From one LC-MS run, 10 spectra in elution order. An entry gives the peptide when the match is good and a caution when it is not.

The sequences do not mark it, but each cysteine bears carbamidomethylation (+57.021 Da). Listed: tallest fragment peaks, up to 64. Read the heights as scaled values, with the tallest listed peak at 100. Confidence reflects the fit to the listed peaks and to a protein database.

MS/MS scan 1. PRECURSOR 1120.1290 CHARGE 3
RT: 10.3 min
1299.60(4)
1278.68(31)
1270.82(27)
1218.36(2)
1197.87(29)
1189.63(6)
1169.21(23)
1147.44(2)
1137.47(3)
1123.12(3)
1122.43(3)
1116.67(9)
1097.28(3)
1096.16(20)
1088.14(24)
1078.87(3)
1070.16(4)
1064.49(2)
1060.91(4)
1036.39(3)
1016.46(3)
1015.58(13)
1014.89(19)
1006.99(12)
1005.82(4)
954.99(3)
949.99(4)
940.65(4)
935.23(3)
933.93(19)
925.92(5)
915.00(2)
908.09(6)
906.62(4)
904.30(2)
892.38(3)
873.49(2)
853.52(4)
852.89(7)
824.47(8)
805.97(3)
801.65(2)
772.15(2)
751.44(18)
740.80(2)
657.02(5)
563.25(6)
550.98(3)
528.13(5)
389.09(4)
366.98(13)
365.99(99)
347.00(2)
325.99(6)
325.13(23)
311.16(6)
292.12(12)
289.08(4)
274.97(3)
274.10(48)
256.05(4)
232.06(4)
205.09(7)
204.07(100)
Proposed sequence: unidentified

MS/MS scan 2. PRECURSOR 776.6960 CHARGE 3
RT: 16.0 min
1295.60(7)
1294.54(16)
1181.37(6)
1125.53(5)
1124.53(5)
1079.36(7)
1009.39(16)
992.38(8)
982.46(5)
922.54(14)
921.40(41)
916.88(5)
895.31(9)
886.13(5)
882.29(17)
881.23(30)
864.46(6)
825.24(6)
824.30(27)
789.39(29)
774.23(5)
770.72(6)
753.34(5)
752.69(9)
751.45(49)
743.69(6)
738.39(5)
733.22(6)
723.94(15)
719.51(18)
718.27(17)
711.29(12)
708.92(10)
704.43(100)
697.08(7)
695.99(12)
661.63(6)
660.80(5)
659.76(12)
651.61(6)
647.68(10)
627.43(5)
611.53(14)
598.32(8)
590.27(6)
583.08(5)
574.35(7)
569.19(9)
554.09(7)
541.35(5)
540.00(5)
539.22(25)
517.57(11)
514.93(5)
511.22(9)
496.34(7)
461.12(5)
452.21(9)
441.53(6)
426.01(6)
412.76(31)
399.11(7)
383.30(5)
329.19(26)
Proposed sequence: YGASWWIGLQEERANDEFR(+0.98) 0.50 / YGASWWIGLQEERAN(+0.98)DEFR 0.05 / YGASWWIGLQ(+0.98)EERANDEFR 0.05 / YGASWWIGLQEER(+0.98)ANDEFR 0.05
Annotation for the first candidate:
mz,ion
452.21,y3
1294.54,y10
647.68,y10^2+
704.43,y11^2+
751.45,b6
864.46,b7
921.40,b8
711.29,b12^2+
824.30,b14^2+
881.23,b15^2+
723.94,y12-H2O^2+
922.54,b8 M+1
1295.60,y10 M+1

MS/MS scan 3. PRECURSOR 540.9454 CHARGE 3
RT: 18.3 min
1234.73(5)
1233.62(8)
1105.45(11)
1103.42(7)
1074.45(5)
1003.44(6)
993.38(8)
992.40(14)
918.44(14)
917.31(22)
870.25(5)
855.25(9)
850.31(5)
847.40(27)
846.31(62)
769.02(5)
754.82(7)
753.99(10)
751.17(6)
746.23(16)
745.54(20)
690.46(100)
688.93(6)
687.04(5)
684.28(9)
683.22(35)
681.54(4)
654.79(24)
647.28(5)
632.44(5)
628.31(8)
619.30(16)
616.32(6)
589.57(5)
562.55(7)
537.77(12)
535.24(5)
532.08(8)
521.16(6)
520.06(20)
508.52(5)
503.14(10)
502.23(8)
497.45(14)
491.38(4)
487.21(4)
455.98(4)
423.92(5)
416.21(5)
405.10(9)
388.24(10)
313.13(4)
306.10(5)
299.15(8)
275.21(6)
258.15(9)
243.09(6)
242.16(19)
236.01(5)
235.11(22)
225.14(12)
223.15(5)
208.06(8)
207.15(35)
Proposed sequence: LQAAYAGDKAD(+14.02)DIQK 0.55 / LQAAYAGDK(+14.02)ADDIQK 0.20 / LQAAYAGDKADD(+14.02)IQK 0.10
Annotation for the first candidate:
mz,ion
275.21,y2
388.24,y3
503.14,y4
632.44,y5
416.21,y7^2+
1003.44,y9
502.23,y9^2+
1074.45,y10
537.77,y10^2+
619.30,y11^2+
654.79,y12^2+
690.46,y13^2+
242.16,b2
313.13,b3
1233.62,b12
258.15,y2-NH3
745.54,y14-H2O^2+
225.14,b2-NH3
1234.73,b12 M+1

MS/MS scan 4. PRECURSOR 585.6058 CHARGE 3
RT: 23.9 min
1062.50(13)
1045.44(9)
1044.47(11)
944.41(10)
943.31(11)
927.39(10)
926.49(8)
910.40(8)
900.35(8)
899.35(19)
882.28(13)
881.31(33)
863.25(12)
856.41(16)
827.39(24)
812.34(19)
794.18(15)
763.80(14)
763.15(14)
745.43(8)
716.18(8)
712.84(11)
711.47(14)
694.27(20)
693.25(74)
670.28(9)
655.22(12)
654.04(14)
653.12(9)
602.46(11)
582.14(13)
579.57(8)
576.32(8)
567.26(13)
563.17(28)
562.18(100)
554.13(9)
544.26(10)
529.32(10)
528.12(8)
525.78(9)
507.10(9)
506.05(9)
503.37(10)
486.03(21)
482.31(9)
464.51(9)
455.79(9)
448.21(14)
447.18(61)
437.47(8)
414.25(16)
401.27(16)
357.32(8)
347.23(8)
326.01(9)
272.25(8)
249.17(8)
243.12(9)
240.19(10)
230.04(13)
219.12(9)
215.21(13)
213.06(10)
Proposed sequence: DNPK(+14.02)IETSYMDGTNR 0.75 / DNPKIE(+14.02)TSYMDGTNR 0.10
Annotation for the first candidate:
mz,ion
447.18,y4
562.18,y5
693.25,y6
856.41,y7
943.31,y8
763.80,y13^2+
230.04,b2
812.34,b7
899.35,b8
1062.50,b9
881.31,b8-H2O
347.23,y6^2+ or b6-H2O^2+
1044.47,y9 or b9-H2O
579.57,parent-H2O^3+
448.21,y4 M+1
563.17,y5 M+1
882.28,b8-H2O M+1
900.35,b8 M+1

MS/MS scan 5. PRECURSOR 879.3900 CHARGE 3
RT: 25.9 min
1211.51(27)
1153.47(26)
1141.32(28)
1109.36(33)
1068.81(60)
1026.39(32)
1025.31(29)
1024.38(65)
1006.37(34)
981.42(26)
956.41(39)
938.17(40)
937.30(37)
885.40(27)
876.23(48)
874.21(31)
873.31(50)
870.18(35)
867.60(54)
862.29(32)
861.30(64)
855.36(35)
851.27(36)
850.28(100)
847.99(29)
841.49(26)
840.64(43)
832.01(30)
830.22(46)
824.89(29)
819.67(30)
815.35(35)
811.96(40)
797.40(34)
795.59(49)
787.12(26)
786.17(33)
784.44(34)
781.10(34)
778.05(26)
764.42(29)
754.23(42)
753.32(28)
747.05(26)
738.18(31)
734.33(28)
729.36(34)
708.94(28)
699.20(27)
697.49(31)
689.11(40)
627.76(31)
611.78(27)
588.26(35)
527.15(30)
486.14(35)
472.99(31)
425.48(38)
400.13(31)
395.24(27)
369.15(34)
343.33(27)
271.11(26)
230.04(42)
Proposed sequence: AAQTESPAEAPSLTQESSPGSM(+15.99)DGDR with an M+1 precursor 0.60 / AAQTESPAEAPSLTQESSP(+15.99)GSMDGDR with an M+1 precursor 0.25
Annotation for the first candidate:
mz,ion
753.32,y7
850.28,y8
937.30,y9
1024.38,y10
1153.47,y11
840.64,y16^2+
876.23,y17^2+
271.11,b3
588.26,b6
343.33,b7^2+
885.40,b9
956.41,b10
627.76,b13^2+
797.40,b16-H2O^2+
873.31,parent-H2O^3+
851.27,y8 M+1
1025.31,y10 M+1

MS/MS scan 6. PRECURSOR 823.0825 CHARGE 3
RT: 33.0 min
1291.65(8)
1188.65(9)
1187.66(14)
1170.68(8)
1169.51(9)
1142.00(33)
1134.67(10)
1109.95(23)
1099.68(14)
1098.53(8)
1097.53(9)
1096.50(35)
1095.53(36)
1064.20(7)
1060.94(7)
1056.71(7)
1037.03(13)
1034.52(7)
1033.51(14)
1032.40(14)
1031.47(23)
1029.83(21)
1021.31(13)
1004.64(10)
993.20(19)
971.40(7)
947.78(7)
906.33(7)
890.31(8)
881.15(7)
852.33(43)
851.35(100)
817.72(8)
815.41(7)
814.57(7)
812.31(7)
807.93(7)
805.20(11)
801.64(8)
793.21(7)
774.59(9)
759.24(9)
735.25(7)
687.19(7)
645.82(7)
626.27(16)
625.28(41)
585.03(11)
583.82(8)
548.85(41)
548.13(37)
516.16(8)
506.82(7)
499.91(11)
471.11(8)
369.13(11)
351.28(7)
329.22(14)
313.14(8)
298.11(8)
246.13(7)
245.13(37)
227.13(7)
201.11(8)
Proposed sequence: unidentified

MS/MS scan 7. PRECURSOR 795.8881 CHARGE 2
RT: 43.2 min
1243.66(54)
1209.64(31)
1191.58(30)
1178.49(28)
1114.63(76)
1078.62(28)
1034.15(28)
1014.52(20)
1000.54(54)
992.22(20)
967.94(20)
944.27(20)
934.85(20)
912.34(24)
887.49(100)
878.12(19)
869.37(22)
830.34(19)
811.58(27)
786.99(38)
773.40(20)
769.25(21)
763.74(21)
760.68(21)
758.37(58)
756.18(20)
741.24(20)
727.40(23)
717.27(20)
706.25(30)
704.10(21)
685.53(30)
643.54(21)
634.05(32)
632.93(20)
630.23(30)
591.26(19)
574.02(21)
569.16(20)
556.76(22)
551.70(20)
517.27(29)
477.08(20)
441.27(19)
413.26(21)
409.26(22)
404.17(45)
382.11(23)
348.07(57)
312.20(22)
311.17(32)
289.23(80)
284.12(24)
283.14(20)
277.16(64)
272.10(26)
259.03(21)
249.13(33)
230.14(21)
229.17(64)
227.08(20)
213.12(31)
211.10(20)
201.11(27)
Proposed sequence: unidentified

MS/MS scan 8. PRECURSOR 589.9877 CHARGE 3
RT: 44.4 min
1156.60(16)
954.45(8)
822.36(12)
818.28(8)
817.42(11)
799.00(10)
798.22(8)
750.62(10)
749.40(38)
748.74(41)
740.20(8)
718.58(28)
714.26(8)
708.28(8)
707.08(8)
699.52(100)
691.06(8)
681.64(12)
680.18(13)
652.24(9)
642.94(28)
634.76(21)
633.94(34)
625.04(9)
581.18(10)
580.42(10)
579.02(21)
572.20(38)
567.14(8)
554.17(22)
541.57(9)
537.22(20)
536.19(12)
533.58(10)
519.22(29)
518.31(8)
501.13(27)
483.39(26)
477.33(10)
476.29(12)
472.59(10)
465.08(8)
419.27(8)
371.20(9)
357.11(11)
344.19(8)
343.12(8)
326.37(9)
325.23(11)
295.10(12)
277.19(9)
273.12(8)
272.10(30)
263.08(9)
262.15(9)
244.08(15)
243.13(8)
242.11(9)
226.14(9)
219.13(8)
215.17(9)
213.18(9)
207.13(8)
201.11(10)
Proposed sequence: GDVVLQSDHVIETLTK(+14.02) 0.70 / GDVVLQSDHVIE(+14.02)TLTK 0.15
Annotation for the first candidate:
mz,ion
262.15,y2
476.29,y4
817.42,y7
954.45,y8
1156.60,y10
579.02,y10^2+
642.94,y11^2+
699.52,y12^2+
748.74,y13^2+
272.10,b3
371.20,b4
633.94,y11-H2O^2+
244.08,a3
343.12,a4

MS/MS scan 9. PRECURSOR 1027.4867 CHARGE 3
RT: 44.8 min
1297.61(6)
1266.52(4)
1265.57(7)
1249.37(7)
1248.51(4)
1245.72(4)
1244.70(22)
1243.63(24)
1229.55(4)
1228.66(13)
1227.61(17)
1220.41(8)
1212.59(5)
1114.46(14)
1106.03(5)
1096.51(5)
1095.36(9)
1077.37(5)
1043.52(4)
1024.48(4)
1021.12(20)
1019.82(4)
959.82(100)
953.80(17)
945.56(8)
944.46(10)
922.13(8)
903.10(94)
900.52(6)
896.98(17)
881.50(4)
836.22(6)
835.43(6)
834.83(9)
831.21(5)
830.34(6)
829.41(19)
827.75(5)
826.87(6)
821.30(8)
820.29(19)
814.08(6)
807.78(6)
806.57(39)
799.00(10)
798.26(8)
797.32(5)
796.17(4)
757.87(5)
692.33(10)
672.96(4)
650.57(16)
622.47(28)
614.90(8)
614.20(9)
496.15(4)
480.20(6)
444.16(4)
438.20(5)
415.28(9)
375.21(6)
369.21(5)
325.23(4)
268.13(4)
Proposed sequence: GFP(+15.99)GP(+15.99)PGPDGLP(+15.99)GSMGPP(+15.99)GTP(+15.99)SVDHGFLVTR 0.60 / GFP(+15.99)GPP(+15.99)GPDGLP(+15.99)GSMGP(+15.99)PGTP(+15.99)SVDHGFLVTR 0.05
Annotation for the first candidate:
mz,ion
692.33,y6
829.41,y7
415.28,y7^2+
944.46,y8
1043.52,y9
1243.63,y11
622.47,y11^2+
672.96,y12^2+
757.87,y14^2+
806.57,y15^2+
834.83,y16^2+
900.52,y17^2+
1114.46,y22^2+
1248.51,y25^2+
903.10,y27^3+
959.82,y29^3+
1024.48,b11
614.20,a7
830.34,y7 M+1
945.56,y8 M+1
1244.70,y11 M+1

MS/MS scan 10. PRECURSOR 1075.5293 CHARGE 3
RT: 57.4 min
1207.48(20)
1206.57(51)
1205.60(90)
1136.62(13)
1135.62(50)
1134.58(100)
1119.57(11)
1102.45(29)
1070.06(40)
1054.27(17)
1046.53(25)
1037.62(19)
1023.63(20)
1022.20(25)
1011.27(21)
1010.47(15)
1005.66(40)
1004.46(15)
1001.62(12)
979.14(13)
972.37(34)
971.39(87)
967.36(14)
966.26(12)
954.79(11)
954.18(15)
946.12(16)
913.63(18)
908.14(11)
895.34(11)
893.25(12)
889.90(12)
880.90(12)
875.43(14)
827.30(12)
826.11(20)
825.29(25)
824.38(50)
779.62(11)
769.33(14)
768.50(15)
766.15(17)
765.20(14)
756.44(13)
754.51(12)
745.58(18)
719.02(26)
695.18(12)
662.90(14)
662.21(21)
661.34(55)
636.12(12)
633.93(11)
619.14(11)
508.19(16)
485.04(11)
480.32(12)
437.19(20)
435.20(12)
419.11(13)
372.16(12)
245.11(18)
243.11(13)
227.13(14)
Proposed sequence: EGIHAQQ(+0.98)KEPM(+15.99)IGVNQELAYFYPELFR 0.60 / EGIHAQ(+0.98)QKEPM(+15.99)IGVNQELAYFYPELFR 0.20 / EGIHAQQ(+0.98)KEP(+15.99)MIGVNQELAYFYPELFR 0.15
Annotation for the first candidate:
mz,ion
435.20,y3
661.34,y5
824.38,y6
971.39,y7
1134.58,y8
1205.60,y9
437.19,b4
508.19,b5
1119.57,b10
633.93,b11^2+
719.02,b13^2+
768.50,b14^2+
889.90,b16^2+
954.18,b17^2+
1010.47,b18^2+
875.43,b8-H2O
1004.46,b9-H2O
1001.62,b18-H2O^2+
1102.45,b10-NH3 or y18^2+
662.21,y5 M+1
972.37,y7 M+1
1135.62,y8 M+1
1206.57,y9 M+1

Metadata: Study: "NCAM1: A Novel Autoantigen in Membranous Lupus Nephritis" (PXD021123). The material is from Homo sapiens. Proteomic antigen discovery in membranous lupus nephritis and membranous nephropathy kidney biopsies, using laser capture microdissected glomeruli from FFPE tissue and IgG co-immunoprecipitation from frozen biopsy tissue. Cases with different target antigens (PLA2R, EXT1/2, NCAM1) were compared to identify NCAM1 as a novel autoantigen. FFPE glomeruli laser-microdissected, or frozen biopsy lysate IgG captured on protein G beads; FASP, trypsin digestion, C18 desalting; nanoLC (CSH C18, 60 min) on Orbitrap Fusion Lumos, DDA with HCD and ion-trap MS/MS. The proteins had been digested by trypsin. The instrument was Orbitrap Fusion Lumos, and the fragmentation method was HCD. Fragment m/z values are accurate only to about 0.5.